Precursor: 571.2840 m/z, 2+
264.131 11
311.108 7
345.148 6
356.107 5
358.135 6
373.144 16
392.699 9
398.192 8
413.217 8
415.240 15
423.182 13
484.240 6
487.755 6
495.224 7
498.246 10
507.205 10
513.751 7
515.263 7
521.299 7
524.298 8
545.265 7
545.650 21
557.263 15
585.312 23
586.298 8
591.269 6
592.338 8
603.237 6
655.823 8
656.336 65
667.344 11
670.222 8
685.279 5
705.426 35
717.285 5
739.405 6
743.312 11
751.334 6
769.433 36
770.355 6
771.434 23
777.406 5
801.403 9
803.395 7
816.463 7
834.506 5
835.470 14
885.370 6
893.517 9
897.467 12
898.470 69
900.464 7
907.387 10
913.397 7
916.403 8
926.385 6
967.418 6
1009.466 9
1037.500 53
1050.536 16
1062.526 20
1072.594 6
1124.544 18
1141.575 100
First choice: NEELAYM(ox)KK 0.98
Mods: oxidation on M7 | Error: +4.3 ppm | Explained intensity: 26% | Bonds covered: 4 of 8 | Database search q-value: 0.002 | Neutral mass: 1140.553 Da | Order not shown by the fragments: N1-E2, Y6-K9
Peak labels:
* 345.148 = a3
* 356.107 = b3-NH3
* 373.144 = b3
* 557.263 = b5
* 585.312 = y4
* 656.336 = y5
* 769.433 = y6
* 898.470 = y7

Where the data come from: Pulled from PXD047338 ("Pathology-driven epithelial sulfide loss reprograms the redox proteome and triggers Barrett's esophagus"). Sample from Homo sapiens. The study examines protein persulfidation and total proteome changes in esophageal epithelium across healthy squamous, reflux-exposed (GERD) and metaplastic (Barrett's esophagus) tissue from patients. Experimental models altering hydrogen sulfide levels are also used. Sample details: material: esophageal biopsy. Peptides were generated by digestion with trypsin. Instrument | timsTOF Pro 2.